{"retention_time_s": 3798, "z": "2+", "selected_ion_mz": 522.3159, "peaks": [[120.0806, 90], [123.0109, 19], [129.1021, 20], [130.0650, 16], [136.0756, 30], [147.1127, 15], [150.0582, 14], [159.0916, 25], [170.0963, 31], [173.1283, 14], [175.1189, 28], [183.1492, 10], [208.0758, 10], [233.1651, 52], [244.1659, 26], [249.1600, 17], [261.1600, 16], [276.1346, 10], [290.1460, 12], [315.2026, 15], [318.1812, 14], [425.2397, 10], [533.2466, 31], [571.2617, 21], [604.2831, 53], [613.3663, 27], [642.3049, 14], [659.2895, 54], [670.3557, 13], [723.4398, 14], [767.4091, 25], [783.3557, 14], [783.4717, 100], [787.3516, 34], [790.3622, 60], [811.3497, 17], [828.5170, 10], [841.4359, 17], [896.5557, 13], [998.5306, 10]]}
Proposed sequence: FLGLGLQAPK - 0.99
Precursor error: -0.3 ppm
Bonds covered: 7 of 9
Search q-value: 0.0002
Neutral mass: 1042.617 Da
Peptide ends: one end was not made by the enzyme
Fragment matches:
120.0806 imm. F
129.1021 y1-H2O+
147.1127 y1+
233.1651 a2+
244.1659 y2+
261.1600 b2+
315.2026 y3+
318.1812 b3+
613.3663 y6+
783.4717 y8+
896.5557 y9+

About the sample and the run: Enzyme: trypsin. Acquisition instrument: Orbitrap Exploris 480.